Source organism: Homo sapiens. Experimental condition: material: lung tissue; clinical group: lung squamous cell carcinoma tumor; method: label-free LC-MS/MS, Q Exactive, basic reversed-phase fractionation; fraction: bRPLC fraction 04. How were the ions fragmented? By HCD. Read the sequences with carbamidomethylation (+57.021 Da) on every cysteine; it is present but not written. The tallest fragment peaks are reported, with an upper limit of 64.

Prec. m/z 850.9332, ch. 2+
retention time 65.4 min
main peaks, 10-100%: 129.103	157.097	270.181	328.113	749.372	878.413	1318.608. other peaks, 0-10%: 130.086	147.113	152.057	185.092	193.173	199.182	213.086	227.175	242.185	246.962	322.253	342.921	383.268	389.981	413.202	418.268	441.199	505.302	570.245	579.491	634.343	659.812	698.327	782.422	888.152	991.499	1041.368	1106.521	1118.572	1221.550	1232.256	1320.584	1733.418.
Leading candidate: [Carbamyl]-ILLPDDIEDESTGLK
Probability: 0.99
Other possibilities: none close
PTMs: carbamylation on the N-terminus
Molecular formula: C73H121N17O29
Precursor mass error: +0.1 ppm
Intensity explained: 90%
Bond coverage: 12 of 14
Taxon: Homo sapiens
Observed mass: 1699.852 Da
Order not shown by the fragments: T12-L14
What each peak is: 270.181 b2, 157.097 b1, 129.103 a1, 1318.608 y12, 328.113 int(PDD), 749.372 y7, 878.413 y8, 1106.521 y10, 505.302 y5, 659.812 y12^2, 991.499 y9, 1221.550 y11, 634.343 y6, 147.113 y1, 242.185 a2, 185.092 int(PD-CO), 570.245 int(PDDIE), 130.086 y1-NH3, 199.182 int(LL-CO), 213.086 int(PD), 418.268 y4, 441.199 int(LPDD), 383.268 b3, 227.175 int(LL)